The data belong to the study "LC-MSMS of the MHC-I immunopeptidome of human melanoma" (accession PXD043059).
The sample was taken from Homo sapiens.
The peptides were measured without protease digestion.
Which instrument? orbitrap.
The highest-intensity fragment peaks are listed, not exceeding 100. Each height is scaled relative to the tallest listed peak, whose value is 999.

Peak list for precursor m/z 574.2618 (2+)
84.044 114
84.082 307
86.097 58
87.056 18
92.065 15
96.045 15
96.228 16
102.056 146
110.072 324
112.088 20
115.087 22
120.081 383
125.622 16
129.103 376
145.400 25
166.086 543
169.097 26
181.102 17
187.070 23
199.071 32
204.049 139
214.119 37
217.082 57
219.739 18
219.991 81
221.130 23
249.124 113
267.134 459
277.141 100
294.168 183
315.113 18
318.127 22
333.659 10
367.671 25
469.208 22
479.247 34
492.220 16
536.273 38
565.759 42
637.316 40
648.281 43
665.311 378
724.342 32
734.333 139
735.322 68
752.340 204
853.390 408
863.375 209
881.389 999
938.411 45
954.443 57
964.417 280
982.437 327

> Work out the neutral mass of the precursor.
Using (m/z − 1.00728) × 2, the mass is 1146.509 Da.

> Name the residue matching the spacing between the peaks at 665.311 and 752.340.
The residue matching the gap of 87.029 is serine (S), residue mass 87.032.

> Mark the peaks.
84.04,E-H2O immonium
102.06,E immonium
110.07,H immonium
112.09,R-NH3 immonium
120.08,F immonium
166.09,y1
187.07,int. GE
199.07,int. ES-H2O
217.08,int. ES
249.12,y2-H2O
267.13,y2
277.14,b2-NH3
294.17,b2
367.67,b7-H2O++
479.25,b4
536.27,b5
637.32,a6
648.28,b6-NH3
665.31,b6
734.33,b7-H2O
735.32,b7-NH3
752.34,b7
853.39,a8
863.38,b8-H2O
881.39,b8
954.44,a9
964.42,b9-H2O
982.44,b9

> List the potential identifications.
1. HRQGGESETF (99%)

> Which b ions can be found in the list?
b2, b4, b5, b6, b7, b8 and b9.

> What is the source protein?
Mothers against decapentaplegic homolog 4 (SMAD4, Q13485), residues 26 to 35.